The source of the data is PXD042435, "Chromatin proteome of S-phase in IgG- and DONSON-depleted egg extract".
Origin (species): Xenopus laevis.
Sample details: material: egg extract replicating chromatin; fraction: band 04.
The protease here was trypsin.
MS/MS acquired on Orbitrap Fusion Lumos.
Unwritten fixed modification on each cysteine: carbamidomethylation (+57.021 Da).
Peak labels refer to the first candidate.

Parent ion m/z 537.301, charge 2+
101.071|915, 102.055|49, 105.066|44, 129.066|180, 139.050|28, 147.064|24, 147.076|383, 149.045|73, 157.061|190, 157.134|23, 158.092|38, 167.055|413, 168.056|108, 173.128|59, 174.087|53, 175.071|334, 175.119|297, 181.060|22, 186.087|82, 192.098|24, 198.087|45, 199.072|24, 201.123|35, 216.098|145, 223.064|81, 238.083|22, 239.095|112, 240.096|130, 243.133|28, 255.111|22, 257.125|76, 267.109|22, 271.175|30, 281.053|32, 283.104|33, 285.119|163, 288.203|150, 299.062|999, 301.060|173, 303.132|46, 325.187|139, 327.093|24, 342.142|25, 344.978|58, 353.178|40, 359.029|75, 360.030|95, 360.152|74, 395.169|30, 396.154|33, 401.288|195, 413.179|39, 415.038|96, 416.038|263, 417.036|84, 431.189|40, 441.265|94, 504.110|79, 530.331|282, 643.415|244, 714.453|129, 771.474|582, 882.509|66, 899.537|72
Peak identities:
mz,ion
175.119,y1
288.203,y2
401.288,y3
530.331,y4
643.415,y5
714.453,y6
771.474,y7
899.537,y8
175.071,b2
303.132,b3
360.152,b4
431.189,b5
158.092,y1-NH3
271.175,y2-NH3
882.509,y8-NH3
441.265,y8-H2O(2+)
157.061,b2-H2O
285.119,b3-H2O
342.142,b4-H2O
413.179,b5-H2O
147.076,a2
129.066,int. GA
186.087,int. QG
198.087,int. SQ-H2O
216.098,int. SQ
243.133,int. IE
257.125,int. QGA
101.071,immonium Q
102.055,immonium E
Putative peptide: SSQGAIELLR
Estimated confidence: 50%
Not ruled out: SSQGALELLR (prob. 50%)
Mass alone cannot separate the I and L versions.
Precursor neutral mass: 1072.587 Da